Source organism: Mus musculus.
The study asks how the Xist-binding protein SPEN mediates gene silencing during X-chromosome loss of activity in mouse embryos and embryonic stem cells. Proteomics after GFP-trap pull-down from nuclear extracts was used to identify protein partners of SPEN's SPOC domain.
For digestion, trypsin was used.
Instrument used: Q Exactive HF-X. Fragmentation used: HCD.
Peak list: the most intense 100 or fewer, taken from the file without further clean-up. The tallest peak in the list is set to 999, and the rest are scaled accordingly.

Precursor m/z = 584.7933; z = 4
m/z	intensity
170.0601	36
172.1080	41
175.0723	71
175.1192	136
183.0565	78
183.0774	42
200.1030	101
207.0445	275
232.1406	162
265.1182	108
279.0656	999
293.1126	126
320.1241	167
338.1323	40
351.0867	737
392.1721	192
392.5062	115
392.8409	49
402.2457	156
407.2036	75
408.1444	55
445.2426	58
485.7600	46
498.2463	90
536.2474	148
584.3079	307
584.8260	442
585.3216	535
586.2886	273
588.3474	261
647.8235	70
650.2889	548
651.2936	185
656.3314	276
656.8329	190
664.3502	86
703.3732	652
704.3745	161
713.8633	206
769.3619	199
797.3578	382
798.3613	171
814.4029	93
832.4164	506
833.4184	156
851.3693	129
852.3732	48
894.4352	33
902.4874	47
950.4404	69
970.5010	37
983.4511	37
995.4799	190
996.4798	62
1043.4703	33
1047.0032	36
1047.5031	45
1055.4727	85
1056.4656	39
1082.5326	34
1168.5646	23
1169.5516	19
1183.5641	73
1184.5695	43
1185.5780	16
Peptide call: RSYENFIGNTHYRPNDKKP - probable, 90%
Modified residues: none
Molecular formula: C103H154N32O31
Matched intensity: 19%
Bond coverage: 6 of 18
Protein: Zinc finger protein 217 (Zfp217, Q3U0X6)
Position in protein: 1023-1041
Neutral mass: 2335.144 Da
Residues the ladder does not order: R1-Y3, G8-K17, K18-P19
Peak identities:
407.2036: b3
536.2474: b4
650.2889: b5
651.2936: b5+i
713.8633: y12^2
769.3619: a6
797.3578: b6
798.3613: b6+i
950.4404: b8-NH3
1047.0032: b17^2
1047.5031: b17^2+i